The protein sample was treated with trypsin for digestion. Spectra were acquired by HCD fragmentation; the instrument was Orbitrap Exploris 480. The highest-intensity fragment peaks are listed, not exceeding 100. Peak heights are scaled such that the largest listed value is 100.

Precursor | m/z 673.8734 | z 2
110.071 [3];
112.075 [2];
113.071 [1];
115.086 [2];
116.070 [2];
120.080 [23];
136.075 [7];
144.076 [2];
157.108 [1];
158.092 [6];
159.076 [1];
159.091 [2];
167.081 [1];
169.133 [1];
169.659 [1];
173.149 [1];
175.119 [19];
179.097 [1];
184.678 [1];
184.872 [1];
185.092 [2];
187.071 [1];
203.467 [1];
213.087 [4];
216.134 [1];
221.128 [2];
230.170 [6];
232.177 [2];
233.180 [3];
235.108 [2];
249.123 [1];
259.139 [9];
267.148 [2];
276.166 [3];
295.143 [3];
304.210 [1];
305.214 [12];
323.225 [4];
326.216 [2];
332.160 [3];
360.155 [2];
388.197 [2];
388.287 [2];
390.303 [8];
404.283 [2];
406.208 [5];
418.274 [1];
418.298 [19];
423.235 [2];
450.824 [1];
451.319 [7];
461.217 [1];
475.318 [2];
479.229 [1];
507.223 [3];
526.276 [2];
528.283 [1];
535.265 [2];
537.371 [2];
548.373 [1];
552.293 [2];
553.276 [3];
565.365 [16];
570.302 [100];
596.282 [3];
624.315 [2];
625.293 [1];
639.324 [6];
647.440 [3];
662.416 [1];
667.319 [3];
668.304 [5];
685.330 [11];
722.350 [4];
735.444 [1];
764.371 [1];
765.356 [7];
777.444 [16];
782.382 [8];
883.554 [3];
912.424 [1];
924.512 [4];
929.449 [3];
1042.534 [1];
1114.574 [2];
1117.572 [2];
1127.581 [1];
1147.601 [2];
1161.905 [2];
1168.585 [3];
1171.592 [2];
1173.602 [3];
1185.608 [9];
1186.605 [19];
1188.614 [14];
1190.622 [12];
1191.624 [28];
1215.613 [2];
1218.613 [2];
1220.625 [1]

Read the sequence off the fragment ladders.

The neutral mass is 1345.732 Da for the 2+ precursor at m/z 673.8734.

y series (read from the C-terminus; start 19.018, water plus a proton):
y1 175.119: +156.101 = R
y2 276.166: +101.047 = T
y3 423.235: +147.069 = F
y4 570.302: +147.067 = F
y5 685.330: +115.028 = D
y6 782.382: +97.052 = P
y7 929.449: +147.067 = F
Remaining mass between the last y ion and MH+: 417.29 = L/I with the terminal +304.21

b fragments, read from the N-terminus, starting with one proton (1.007):
b1 418.298: +417.291 = L/I with the terminal +304.21
b2 565.365: +147.067 = F
b3 662.416: +97.051 = P
b4 777.444: +115.028 = D
b5 924.512: +147.068 = F
MH+ - H2O - last b ion: 404.22 = residues not identified by this step

The match is (tmtpro)-LFPDFFTR (calculated mass 1345.736 Da). The steps do not tell L from I, so the letters chosen there are not shown by the ladders.

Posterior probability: 0.99
Marked peaks: 175.12 -> y1 | 276.17 -> y2 | 423.24 -> y3 | 570.30 -> y4 | 685.33 -> y5 | 782.38 -> y6 | 929.45 -> y7 | 418.30 -> b1 | 565.37 -> b2 | 662.42 -> b3 | 777.44 -> b4 | 924.51 -> b5 | 157.11 -> y1-H2O | 158.09 -> y1-NH3 | 259.14 -> y2-NH3 | 406.21 -> y3-NH3 | 552.29 -> y4-H2O | 553.28 -> y4-NH3 | 667.32 -> y5-H2O | 668.30 -> y5-NH3 | 764.37 -> y6-H2O | 765.36 -> y6-NH3 | 912.42 -> y7-NH3 | 390.30 -> a1 | 537.37 -> a2 | 185.09 -> internal PD-CO | 213.09 -> internal PD | 221.13 -> internal FT-CO | 249.12 -> internal FT | 267.15 -> internal FF-CO | 295.14 -> internal FF | 360.16 -> internal FPD | 507.22 -> internal FPDF | 120.08 -> imm. F | 305.21 -> tag ion